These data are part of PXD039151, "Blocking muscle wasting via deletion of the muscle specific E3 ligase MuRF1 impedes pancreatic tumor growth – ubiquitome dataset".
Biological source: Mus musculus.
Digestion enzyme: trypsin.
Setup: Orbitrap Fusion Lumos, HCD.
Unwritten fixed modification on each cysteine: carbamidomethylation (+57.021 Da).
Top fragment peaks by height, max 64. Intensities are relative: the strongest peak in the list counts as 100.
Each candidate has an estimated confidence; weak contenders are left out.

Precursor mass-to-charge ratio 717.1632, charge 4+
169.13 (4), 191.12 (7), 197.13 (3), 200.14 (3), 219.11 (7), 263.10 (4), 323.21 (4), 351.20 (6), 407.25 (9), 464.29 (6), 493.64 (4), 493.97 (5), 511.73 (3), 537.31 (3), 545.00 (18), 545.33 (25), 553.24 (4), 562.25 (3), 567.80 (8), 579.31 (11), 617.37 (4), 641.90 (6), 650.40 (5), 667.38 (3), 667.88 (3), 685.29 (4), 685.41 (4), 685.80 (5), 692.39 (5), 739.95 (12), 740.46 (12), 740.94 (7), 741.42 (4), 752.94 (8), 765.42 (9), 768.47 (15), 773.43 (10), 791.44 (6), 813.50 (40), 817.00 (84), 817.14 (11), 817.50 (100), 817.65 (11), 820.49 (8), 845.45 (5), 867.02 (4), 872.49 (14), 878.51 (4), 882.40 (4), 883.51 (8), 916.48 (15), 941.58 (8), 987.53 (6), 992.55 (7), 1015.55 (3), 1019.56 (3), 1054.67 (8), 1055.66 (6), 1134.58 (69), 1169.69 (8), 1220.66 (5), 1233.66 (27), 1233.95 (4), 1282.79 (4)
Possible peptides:
1) FAAVRVEVFDVPGPVLDLKPVVTNRK, very strong
Modifications: none
Chemical formula: C133H217N35O35
Monoisotopic mass: 2864.6276 Da
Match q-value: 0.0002
Organism: Mus musculus
Order not fixed by the main ion series: F1-A2, A3-R5, P14-V15, P20-V21, V22-T23, N24-K26
Identified fragments: 169.13 internal VP-28, 191.12 a2, 197.13 internal VP, 219.11 b2, 263.10 internal FD, 351.20 internal VPGP, 407.25 y7^2+, 464.29 internal PGPVL, 493.64 y13^3+, 493.97 y13^3+ isotope, 545.00 y15^3+, 545.33 b5, 567.80 b10^2+, 579.31 internal PGPVLD, 617.37 y5, 641.90 y11^2+, 667.38 internal PVVTNR, 739.95 y13^2+, 740.46 y13^2+ isotope, 741.42 y20^3+, 768.47 y14^2+, 773.43 b7, 813.50 y7, 817.00 y15^2+, 817.14 b23^3+, 817.50 y15^2+ isotope, 872.49 b8, 941.58 y8, 1019.56 b9, 1054.67 y9, 1134.58 b10, 1169.69 y10, 1233.66 b11, 1282.79 y11